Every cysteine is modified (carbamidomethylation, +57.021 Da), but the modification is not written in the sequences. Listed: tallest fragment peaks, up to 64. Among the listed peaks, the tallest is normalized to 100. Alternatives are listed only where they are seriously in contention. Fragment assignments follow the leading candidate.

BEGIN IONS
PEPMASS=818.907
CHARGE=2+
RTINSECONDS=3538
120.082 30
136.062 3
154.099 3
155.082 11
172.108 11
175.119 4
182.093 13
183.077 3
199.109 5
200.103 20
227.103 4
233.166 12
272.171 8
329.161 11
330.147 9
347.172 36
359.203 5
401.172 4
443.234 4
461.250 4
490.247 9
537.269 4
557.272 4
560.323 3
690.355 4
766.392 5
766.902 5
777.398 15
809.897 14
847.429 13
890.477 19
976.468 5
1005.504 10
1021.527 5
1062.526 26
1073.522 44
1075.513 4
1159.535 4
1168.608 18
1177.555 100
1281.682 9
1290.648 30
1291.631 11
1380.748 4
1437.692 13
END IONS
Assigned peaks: [(175.119, "y1"), (272.171, "y2"), (359.203, "y3"), (490.247, "y4"), (690.355, "y6"), (777.398, "y7"), (890.477, "y8"), (1005.504, "y9"), (1062.526, "y10"), (1177.555, "y11"), (1290.648, "y12"), (1437.692, "y13"), (200.103, "b2"), (347.172, "b3"), (1159.535, "y11-H2O"), (182.093, "b2-H2O"), (183.077, "b2-NH3"), (329.161, "b3-H2O"), (330.147, "b3-NH3"), (443.234, "b4-NH3"), (557.272, "b5-H2O"), (172.108, "a2"), (809.897, "prec-H2O 2+"), (120.082, "Imm-F")]
Proposed peptide: QAFIN(+0.98)GDLSTVMSPR
Confidence: 99%
Other candidates: none found
Molecular formula: C70H113N19O24S; Monoisotopic mass: 1635.7927 Da; Matched intensity: 70%; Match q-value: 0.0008; Protein: Cobaltochelatase subunit CobS (BruAb1_1997, Q57AN5); Position in protein: 257-271; Protein's organism: Brucella abortus; Precursor neutral mass: 1635.799 Da; Residues whose order the peaks leave open: Q1-A2, T10-V11

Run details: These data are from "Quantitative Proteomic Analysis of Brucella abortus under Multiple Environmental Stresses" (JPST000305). Organism: Brucella abortus. Recorded for this sample: strain: 104-M; material: cells. Proteins were digested with trypsin. Source instrument: Q Exactive.